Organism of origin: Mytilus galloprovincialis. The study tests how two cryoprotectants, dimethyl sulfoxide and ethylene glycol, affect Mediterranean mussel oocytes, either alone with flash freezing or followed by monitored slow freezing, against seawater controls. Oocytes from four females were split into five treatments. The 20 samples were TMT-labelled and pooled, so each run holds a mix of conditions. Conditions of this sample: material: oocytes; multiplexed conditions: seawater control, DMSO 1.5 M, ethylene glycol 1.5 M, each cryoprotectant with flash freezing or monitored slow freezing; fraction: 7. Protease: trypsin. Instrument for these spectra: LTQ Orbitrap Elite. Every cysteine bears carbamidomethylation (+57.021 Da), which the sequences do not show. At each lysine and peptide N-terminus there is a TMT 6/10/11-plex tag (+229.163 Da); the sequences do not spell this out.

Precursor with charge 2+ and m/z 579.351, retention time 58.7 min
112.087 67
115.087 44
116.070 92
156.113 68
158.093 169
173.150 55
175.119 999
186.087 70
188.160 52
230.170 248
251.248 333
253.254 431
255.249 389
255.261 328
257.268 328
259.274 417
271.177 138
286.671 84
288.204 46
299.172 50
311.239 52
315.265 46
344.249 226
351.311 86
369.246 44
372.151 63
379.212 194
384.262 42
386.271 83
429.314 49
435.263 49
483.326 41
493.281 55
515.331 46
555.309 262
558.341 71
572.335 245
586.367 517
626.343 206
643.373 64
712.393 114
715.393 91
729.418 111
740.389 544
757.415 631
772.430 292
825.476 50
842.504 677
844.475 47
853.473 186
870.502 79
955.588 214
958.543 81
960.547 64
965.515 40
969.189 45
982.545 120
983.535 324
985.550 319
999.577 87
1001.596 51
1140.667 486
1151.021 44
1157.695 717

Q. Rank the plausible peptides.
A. RADANILR (90%)

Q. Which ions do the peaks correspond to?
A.
m/z 175.119: y1
m/z 288.204: y2
m/z 515.331: y4
m/z 586.367: y5
m/z 772.430: y7
m/z 386.271: b1
m/z 572.335: b3
m/z 643.373: b4
m/z 757.415: b5
m/z 379.212: b5++
m/z 870.502: b6
m/z 158.093: y1-NH3
m/z 271.177: y2-NH3
m/z 384.262: y3-NH3
m/z 555.309: b3-NH3
m/z 626.343: b4-NH3
m/z 740.389: b5-NH3
m/z 853.473: b6-NH3
m/z 429.314: a2
m/z 729.418: a5
m/z 842.504: a6
m/z 1157.695: prec
m/z 299.172: int ANI
m/z 372.151: int ADAN
m/z 112.087: immonium R-NH3
m/z 230.170: whole tag

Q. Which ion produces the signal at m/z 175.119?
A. m/z 175.119 is identified as y1, representing the last residue (R), charge 1+.

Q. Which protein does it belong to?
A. Vitellogenin (MGAL_10B083961, A0A8B6F3S5), residues 387 to 394.

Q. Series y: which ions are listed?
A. y1, y2, y4, y5 and y7.

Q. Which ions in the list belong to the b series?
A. b1, b3, b4, b5 and b6.